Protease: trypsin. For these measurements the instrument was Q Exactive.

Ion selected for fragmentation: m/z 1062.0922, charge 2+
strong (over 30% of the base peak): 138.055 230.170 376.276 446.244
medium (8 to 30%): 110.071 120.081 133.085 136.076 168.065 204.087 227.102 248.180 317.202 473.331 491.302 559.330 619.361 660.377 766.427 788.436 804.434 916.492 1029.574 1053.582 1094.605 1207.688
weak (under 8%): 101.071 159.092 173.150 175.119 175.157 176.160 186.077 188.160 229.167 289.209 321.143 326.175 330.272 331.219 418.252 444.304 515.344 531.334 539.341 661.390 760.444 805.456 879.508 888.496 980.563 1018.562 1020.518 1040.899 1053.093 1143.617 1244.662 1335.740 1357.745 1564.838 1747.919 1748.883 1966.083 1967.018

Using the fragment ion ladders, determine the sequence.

The 2+ precursor ion, m/z 1062.0922, has neutral mass 2122.170 Da.

y series from the C-terminal end, starting value H2O + H+ (19.018):
y1 376.276: +357.258 = K(+229.16)
y2 491.302: +115.026 = D
y3 619.361: +128.059 = Q
y4 766.427: +147.066 = F
y5 879.508: +113.081 = L/I
y6 980.563: +101.055 = T
y7 1094.605: +114.042 = N
y8 1207.688: +113.083 = L/I
y9 1335.740: +128.052 = Q
y11 1564.838: +229.098 = a gap that may be Q + T (this step gives no order)
Intact peptide (MH+) less the final y ion: 558.34 = a gap that this step does not resolve

b ions read from the N-terminal end; the starting point is a proton (1.007):
b1 317.202: +316.195 = S with the terminal +229.16
b2 446.244: +129.042 = E
b3 559.330: +113.086 = L/I
b4 660.377: +101.047 = T
b5 788.436: +128.059 = Q
b6 916.492: +128.056 = Q
b7 1029.574: +113.082 = L/I
b8 1143.617: +114.043 = N
b9 1244.662: +101.045 = T
b10 1357.745: +113.083 = L/I
b ion 1747.919: +390.174 = a gap that this step does not resolve
Going from the last b ion to the whole peptide (MH+ minus water): 357.25 = K(+229.16)

The peptide (+229.16)-SELTQQLNTLFQDK(+229.16) is the match, with a theoretical mass of 2122.168 Da. These steps cannot tell L from I.

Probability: 99%
Fragment assignments: 230.170 whole tag, 376.276 y1, 446.244 b2, 1053.582 prec-17^2+, 559.330 b3, 916.492 b6, 660.377 b4, 766.427 y4, 619.361 y3, 788.436 b5, 120.081 imm F, 491.302 y2, 1029.574 b7, 317.202 b1, 1207.688 y8, 1094.605 y7, 531.334 a3, 1143.617 b8, 1244.662 b9, 1053.093 prec-18^2+, 879.508 y5, 418.252 a2, 888.496 a6, 980.563 y6, 1747.919 b13, 1335.740 y9, 760.444 a5, 1357.745 b10, 101.071 imm Q, 1564.838 y11, 289.209 a1